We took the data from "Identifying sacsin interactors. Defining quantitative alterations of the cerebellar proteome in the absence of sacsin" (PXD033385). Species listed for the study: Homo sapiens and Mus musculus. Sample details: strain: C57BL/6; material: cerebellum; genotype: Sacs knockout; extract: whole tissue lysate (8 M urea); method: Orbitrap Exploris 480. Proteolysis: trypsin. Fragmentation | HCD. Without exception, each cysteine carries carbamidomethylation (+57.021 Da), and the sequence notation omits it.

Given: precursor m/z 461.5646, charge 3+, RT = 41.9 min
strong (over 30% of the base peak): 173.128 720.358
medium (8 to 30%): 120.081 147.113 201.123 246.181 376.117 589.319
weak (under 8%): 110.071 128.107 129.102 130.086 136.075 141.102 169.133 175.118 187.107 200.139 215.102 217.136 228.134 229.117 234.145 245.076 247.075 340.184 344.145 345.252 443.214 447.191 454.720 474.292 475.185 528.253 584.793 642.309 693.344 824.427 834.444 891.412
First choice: VDLFNDSNRFR
Probability: 90%
Modifications: none
Molecular formula: C60H91N19O19
Calculated mass: 1381.6739 Da
Mass error: -1.4 ppm
Explained intensity: 13%
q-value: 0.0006
Species: Mus musculus
Precursor neutral mass: 1381.672 Da
Stretches of unproven order: N5-D6, S7-F10
Peaks accounted for:
immonium F: 120.081
y1: 175.118
a2: 187.107
b2: 215.102
y5(2+): 340.184
y7(2+): 454.720
y8(2+): 528.253
y9(2+): 584.793
y10(2+): 642.309
y7-17: 891.412
Probable co-eluting peptide: SLMDEVVK [z=2] - y1 147.113, b2 201.123, y2 246.181, b4 447.191, y4 474.292, y5 589.319, y6 720.358